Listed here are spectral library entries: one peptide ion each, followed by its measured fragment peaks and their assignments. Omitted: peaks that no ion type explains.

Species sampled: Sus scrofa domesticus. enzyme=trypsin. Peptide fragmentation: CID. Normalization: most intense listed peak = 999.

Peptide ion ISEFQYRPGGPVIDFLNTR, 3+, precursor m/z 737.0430
70.063 129 (P immonium)
72.079 97 (V immonium)
86.095 999 (L/I immonium)
102.054 61 (E immonium)
120.079 161 (F immonium)
136.075 133 (Y immonium)
183.113 129 (b2-H2O)
201.121 157 (b2)
276.133 79 (int(FQ))
312.152 132 (b3-H2O)
330.166 102 (b3)
364.146 53 (int(SEF))
375.201 84 (int(FLN))
503.292 74 (y4)
650.360 112 (y5)
731.377 55 (precursor-NH3³⁺)
765.380 112 (y6)
802.930 141 (y14²⁺)
866.965 110 (y15²⁺)
878.456 49 (y7)
940.492 226 (y16²⁺)
1005.020 75 (y17²⁺)
1048.527 115 (y18²⁺)
1049.025 181 (y18²⁺+i)
How sure: 99%